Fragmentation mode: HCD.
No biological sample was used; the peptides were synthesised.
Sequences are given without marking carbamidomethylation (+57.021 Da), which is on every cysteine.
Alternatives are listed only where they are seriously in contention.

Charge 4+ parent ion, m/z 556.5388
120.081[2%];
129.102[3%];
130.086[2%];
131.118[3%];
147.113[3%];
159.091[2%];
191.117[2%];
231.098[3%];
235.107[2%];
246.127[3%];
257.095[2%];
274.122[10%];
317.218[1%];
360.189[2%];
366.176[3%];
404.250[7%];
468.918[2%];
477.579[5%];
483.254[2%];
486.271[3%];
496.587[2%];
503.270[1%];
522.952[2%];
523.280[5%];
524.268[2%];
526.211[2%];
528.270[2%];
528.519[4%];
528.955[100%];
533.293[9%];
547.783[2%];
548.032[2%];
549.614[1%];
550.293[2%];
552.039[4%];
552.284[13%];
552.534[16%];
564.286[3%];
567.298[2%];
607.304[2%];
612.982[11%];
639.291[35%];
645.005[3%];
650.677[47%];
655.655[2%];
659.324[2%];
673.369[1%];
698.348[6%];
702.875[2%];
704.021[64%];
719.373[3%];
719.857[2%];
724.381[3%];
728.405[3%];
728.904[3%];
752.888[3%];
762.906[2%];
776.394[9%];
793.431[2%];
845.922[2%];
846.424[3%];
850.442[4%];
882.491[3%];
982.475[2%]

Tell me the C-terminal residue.
Lysine (K).

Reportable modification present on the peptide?
Nope.

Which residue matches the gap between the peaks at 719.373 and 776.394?
A difference of 57.021 is observed; it matches glycine (G), residue mass 57.021.

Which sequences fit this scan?
1. ICLHDIRKPEGQGWESGLK (0.99)

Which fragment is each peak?
y1+ = 147.113; y3+ = 317.218; y4+ = 404.250; y5+ = 533.293; y6+ = 719.373; y6++ = 360.189; y7+ = 776.394; y14+++ = 528.955; y15++ = 850.442; y15+++ = 567.298; y16+++ = 612.982; y17+++ = 650.677; y18+++ = 704.021; y18++++ = 528.270; b2+ = 274.122; b4+ = 524.268; b5+ = 639.291; b12++ = 724.381; b12+++ = 483.254; b13++ = 752.888; b14++ = 845.922; b14+++ = 564.286; b15+++ = 607.304; b17++ = 982.475; y1-H2O+ = 129.102; y1-NH3+ = 130.086; a2+ = 246.127; precursor-H2O++++ = 552.039; precursor-NH3++++ = 552.284; int. LHD = 366.176; int. CLHD = 526.211; imm(W) = 159.091; y18++++ 13C = 528.519; precursor-NH3++++ 13C = 552.534; b14++ 13C = 846.424